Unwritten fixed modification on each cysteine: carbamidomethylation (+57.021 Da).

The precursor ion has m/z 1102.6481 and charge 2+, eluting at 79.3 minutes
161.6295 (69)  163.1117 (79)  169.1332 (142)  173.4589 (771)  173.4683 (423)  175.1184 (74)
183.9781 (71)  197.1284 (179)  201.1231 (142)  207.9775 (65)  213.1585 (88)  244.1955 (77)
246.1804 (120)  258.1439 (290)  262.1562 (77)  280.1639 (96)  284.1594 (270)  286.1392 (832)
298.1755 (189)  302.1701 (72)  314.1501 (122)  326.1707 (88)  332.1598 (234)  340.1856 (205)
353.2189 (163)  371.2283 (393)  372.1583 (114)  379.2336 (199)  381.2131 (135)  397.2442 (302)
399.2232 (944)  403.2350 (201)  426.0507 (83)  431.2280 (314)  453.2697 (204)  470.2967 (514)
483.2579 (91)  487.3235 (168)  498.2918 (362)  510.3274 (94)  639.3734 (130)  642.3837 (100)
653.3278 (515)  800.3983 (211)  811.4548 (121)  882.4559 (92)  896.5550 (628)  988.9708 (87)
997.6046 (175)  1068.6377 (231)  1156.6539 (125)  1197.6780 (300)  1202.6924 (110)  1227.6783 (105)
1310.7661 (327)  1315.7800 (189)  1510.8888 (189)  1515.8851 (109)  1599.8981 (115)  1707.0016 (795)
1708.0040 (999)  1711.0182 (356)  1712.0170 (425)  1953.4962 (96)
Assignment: N(deam)GILVPVTVIEATPNVVLQVK
Chance of being right: 0.95
Elemental formula: C101H174N24O30
Matched intensity: 53%
Bond coverage: 11 of 20
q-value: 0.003
Measured neutral mass: 2203.282 Da
Order not shown by the fragments: N1-I3, P6-V7, T8-V9, P14-V17, L18-Q19, V20-K21
Annotation:
246.1804  y2
258.1439  a3
280.1639  PVT-H2O internal
286.1392  b3
298.1755  PVT internal
371.2283  a4
381.2131  b4-H2O
397.2442  VPVT internal
399.2232  b4
470.2967  y4-NH3
487.3235  y4
498.2918  b5
510.3274  PVTVI internal
639.3734  PVTVIE internal
896.5550  y8
997.6046  y9
1068.6377  y10
1197.6780  y11
1310.7661  y12
1510.8888  y14
1707.0016  y16
1708.0040  y16 iso1

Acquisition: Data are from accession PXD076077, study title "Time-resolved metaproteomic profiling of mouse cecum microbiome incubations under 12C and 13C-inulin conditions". The enzyme used for digestion was trypsin. MS2 spectra: HCD, acquired on Orbitrap Fusion.